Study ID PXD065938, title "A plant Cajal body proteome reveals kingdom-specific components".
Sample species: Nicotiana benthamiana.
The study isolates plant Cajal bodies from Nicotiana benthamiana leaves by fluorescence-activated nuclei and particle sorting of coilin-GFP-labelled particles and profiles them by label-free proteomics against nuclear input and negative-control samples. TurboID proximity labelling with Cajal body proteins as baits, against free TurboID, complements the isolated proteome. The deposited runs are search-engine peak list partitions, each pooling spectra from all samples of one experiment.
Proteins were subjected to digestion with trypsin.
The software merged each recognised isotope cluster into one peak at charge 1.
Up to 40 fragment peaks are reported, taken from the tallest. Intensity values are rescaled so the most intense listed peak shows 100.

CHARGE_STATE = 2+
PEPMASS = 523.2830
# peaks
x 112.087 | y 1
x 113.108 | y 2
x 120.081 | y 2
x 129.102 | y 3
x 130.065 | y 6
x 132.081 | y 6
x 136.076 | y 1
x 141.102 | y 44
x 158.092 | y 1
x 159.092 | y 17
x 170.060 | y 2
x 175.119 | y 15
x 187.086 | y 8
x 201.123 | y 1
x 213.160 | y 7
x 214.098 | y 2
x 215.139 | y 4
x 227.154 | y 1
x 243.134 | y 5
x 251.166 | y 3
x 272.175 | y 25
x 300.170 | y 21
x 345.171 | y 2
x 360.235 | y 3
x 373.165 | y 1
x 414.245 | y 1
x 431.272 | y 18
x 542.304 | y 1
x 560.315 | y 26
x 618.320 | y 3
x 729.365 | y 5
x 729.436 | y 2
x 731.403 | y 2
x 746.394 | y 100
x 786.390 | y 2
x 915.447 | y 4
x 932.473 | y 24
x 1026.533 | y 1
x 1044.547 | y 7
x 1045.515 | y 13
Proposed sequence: IWWEAGKR
Conf.: firm, 99%
Mods: none | Calculated mass: 1044.5505 Da | Mass error: +0.9 ppm | Bonds covered: 6 of 7 | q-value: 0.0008 | Neutral mass: 1044.551 Da | Order taken from the database: G6-K7
Marked peaks:
175.119	y1
360.235	y3
431.272	y4
560.315	y5
746.394	y6
932.473	y7
300.170	b2
158.092	y1-NH3
414.245	y4-NH3
542.304	y5-H2O
729.365	y6-NH3
915.447	y7-NH3
272.175	a2
345.171	internal WW-CO
373.165	internal WW
112.087	immonium R-NH3
159.092	immonium W